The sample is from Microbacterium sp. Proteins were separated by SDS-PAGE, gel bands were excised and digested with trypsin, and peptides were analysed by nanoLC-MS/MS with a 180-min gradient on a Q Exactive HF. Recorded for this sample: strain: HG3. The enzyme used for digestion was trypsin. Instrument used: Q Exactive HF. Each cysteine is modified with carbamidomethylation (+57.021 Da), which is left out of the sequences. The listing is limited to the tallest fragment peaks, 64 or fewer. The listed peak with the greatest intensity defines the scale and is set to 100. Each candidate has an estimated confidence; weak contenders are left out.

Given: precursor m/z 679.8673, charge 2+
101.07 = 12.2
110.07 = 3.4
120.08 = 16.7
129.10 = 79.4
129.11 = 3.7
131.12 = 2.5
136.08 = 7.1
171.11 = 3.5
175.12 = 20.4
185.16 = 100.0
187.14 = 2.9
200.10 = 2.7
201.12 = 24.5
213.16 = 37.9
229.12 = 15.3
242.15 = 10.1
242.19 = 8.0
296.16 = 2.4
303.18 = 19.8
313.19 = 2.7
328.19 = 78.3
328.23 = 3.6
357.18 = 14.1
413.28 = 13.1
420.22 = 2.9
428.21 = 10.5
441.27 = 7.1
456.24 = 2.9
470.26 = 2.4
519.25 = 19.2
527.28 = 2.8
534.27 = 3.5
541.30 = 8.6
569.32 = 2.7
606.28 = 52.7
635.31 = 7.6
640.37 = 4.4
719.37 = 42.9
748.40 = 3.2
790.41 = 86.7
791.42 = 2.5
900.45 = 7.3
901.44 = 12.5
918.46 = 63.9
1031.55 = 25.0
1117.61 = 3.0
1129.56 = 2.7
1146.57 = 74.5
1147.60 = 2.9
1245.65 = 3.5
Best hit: LVDLQALSSEQR
Confidence in the match: 0.99
Modifications: none; Calculated monoisotopic mass: 1357.7201 Da; Explained intensity: 81%; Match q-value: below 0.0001; Precursor neutral mass: 1357.720 Da; Order not shown by the fragments: S9-E10
Peaks accounted for:
- 175.12: y1
- 303.18: y2
- 519.25: y4
- 606.28: y5
- 719.37: y6
- 790.41: y7
- 918.46: y8
- 1031.55: y9
- 1146.57: y10
- 1245.65: y11
- 213.16: b2
- 328.19: b3
- 441.27: b4
- 640.37: b6
- 900.45: y8-H2O
- 901.44: y8-NH3
- 185.16: a2
- 413.28: a4
- 200.10: int. QA
- 201.12: int. LS
- 229.12: int. DL
- 242.15: int. LQ
- 313.19: int. LQA
- 357.18: int. DLQ
- 428.21: int. DLQA
- 456.24: int. VDLQ
- 101.07: imm. Q
- 129.11: imm. R